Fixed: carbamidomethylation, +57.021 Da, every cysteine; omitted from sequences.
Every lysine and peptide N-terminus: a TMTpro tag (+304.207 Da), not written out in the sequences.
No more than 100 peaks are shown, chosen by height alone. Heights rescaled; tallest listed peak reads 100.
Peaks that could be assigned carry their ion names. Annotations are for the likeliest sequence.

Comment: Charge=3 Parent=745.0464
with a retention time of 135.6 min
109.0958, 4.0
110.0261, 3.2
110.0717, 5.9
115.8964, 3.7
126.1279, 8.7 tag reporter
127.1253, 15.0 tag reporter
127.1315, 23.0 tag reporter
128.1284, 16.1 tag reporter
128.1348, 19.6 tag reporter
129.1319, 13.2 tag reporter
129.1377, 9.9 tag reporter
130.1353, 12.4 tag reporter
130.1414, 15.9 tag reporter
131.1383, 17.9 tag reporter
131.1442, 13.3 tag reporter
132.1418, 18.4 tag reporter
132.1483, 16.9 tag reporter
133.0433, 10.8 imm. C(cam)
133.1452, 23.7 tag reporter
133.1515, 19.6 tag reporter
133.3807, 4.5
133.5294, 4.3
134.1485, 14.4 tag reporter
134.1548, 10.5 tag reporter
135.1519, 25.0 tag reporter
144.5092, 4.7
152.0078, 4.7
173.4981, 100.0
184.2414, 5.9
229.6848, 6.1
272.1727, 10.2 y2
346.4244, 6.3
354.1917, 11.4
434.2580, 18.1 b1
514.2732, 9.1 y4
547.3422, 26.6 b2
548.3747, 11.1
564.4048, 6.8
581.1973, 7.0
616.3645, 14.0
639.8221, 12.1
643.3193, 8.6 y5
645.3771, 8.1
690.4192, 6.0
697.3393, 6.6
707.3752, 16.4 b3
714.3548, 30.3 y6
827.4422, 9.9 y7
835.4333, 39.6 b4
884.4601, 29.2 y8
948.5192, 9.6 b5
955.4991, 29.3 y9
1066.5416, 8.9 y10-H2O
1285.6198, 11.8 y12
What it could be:
  EICQLSNEAGIAENQPR: confident, 99%
Molecular formula: C86[13C]7H154N26[15N]2O33S
Explained intensity: 70%
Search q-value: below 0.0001
Precursor neutral mass: 2232.117 Da
Order not shown by the fragments: S6-E8, N14-Q15, P16-R17

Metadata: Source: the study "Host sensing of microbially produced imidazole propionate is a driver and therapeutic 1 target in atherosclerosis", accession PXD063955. Species: Mus musculus. The study tests whether the microbial metabolite imidazole propionate (ImP) drives atherosclerosis through the imidazoline-1 receptor in myeloid cells. Mouse bone marrow-derived macrophages and embryonic fibroblasts were treated in vitro with or without ImP (10 µM), with or without the receptor antagonist AGN192403, for 3 h, then analysed by proteomics and phosphoproteomics. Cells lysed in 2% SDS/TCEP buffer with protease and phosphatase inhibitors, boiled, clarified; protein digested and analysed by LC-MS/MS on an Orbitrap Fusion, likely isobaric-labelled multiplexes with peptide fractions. Proteins were subjected to digestion with trypsin. Which instrument and fragmentation? Orbitrap Fusion and HCD.